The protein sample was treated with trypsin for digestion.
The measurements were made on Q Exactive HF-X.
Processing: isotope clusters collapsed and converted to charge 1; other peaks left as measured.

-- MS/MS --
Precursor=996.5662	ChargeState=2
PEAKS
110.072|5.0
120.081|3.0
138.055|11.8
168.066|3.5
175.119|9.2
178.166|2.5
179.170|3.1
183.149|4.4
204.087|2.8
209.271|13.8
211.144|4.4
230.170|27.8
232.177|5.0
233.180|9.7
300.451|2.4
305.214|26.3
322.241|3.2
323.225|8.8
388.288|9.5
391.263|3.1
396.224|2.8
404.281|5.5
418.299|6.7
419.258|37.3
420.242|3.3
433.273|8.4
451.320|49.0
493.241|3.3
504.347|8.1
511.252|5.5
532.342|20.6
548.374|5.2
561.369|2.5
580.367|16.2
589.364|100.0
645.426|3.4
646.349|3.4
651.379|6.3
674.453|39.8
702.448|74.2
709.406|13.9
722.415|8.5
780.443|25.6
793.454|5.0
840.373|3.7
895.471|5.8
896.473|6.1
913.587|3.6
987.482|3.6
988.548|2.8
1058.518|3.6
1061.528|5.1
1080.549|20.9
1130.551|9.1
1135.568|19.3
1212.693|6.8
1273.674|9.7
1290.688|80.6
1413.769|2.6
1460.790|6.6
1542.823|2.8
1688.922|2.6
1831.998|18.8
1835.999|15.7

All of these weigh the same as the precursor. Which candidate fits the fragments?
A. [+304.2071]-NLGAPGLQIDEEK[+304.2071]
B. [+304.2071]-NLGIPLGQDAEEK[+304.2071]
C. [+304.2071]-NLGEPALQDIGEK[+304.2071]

Option B. The number of matched b and y ions is 7 for A, 13 for B and 6 for C.

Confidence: confident
Peak assignments: int(IP-CO) (183.149) | int(IP) (211.144) | tag ion (305.214) | a1 (391.263) | int(PLGQ) (396.224) | b1 (419.258) | y1 (451.320) | a2 (504.347) | int(PLGQD) (511.252) | b2 (532.342) | a3 (561.369) | y2 (580.367) | b3 (589.364) | a4 (674.453) | b4 (702.448) | y3 (709.406) | y4 (780.443) | y5 (895.471) | y5 13C (896.473) | y7 (1080.549) | b9 (1212.693) | y9 (1290.688) | y11 (1460.790)